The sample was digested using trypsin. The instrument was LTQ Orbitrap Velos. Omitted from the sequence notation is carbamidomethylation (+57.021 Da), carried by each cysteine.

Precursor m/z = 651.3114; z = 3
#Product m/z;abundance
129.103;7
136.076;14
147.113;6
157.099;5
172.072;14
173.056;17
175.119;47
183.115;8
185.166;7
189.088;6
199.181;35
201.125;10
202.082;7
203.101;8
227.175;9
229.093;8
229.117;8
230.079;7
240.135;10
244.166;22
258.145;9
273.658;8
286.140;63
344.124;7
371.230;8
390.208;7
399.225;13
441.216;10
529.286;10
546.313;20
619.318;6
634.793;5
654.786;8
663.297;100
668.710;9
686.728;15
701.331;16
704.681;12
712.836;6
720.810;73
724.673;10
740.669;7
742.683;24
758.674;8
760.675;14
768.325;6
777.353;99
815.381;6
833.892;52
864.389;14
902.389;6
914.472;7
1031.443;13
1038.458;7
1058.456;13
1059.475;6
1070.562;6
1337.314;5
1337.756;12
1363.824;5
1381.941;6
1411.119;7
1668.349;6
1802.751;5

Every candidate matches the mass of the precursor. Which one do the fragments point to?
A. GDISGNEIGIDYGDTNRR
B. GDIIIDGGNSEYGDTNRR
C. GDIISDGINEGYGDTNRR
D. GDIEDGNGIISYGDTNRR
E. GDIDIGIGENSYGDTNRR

GDIIIDGGNSEYGDTNRR, labeled B. Matched b and y ions stand at 7 for A, 11 for B, 9 for C, 7 for D and 8 for E.

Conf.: very high
Ions assigned: y(12)++ (663.297), y(14)++ (777.353), y(13)++ (720.810), b(3) (286.140), y(15)++ (833.892), y(1) (175.119), int II-CO (199.181), y(4) (546.313), b(2) (173.056), y(6)-NH3 (701.331), int GN (172.072), imm Y (136.076), b(4) (399.225), int DI-CO (201.125), y(7)++ (441.216), y(4)-NH3 (529.286), a(3) (258.145), int II (227.175), a(4) (371.230), y(12)-NH3++ (654.786), int DI (229.117), int GGN (229.093), y(4)++ (273.658), int DGG (230.079), int NS (202.082)